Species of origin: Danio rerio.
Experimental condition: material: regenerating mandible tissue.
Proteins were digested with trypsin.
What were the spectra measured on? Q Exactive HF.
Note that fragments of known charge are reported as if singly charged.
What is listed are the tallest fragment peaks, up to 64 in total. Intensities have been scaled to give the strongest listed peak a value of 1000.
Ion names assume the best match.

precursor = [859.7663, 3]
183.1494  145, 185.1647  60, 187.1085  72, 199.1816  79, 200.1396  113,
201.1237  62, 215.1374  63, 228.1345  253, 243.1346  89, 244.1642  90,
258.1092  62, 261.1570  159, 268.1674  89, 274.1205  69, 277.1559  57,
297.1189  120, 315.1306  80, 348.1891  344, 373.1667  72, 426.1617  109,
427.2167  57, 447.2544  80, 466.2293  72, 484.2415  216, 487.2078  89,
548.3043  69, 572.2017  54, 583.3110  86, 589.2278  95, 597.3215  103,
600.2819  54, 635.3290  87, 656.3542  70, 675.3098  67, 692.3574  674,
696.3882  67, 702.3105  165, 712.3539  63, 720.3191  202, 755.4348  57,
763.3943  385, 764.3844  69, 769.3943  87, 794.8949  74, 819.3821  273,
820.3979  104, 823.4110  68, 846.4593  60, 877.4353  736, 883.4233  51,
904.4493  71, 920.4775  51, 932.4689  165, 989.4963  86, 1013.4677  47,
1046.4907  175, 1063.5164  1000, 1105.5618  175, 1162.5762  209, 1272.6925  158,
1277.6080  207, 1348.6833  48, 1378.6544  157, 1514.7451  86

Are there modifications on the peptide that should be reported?
No.

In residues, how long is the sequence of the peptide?
The peptide has 24 residues.

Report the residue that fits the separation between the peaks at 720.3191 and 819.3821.
Gap: 99.0630 | Match: valine (V) | Residue mass: 99.0684

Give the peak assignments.
  1063.5164 y10
  877.4353 y9
  692.3574 y7
  763.3943 y8
  348.1891 y3
  819.3821 b7
  1162.5762 y11
  1277.6080 y12
  720.3191 b6
  1046.4907 y10-NH3
  702.3105 b6-H2O
  932.4689 b8
  261.1570 y2
  1378.6544 y13
  297.1189 b3-H2O
  426.1617 b4-H2O
  589.2278 b5-H2O
  268.1674 IGP internal
  635.3290 y6
  989.4963 b9
  1514.7451 b14
  315.1306 b3
  447.2544 y4
  794.8949 y15(2+)
  187.1085 VS internal
  548.3043 y5
  823.4110 y16(2+)
  215.1374 IT internal
  258.1092 QE internal
  201.1237 TV internal
  427.2167 PITD internal
  277.1559 YL internal
  920.4775 y18-H2O(2+)

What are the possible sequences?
{"EGQEYLVIGPITDVWNAGSTVSNK": "very strong"}